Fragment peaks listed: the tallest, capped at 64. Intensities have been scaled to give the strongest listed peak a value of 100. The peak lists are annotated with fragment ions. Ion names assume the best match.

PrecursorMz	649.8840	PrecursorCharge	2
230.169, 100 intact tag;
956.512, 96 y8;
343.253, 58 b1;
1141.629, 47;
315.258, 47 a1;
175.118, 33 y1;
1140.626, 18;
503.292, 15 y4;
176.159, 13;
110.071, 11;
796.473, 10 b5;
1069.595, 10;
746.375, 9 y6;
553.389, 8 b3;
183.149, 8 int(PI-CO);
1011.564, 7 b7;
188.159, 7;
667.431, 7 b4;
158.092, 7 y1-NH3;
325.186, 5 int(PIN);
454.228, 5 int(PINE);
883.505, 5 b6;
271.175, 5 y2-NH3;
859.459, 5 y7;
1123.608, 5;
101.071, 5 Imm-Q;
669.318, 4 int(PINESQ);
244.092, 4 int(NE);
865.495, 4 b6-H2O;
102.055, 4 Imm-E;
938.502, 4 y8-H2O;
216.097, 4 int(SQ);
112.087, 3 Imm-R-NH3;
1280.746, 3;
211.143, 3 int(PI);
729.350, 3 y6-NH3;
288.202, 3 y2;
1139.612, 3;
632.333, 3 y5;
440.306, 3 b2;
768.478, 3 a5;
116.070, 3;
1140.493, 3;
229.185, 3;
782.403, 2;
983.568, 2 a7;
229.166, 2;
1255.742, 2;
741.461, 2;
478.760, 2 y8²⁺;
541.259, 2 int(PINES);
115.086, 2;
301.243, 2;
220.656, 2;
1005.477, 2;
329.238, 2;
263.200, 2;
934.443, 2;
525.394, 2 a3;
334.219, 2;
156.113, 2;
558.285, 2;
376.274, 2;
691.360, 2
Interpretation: (+229.16)-LPINESQIR, very strong
PTMs: a TMT 6/10/11-plex tag on the N-terminus
Theoretical neutral mass: 1297.7557 Da
Cleavages seen: 8 of 8
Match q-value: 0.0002
Precursor neutral mass: 1297.753 Da
Order not fixed by the main ion series: none

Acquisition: This sample is of Nematostella vectensis origin. Sample details: material: decellularized mesoglea (extracellular matrix). Peptides were generated by digestion with trypsin. Run on Q Exactive.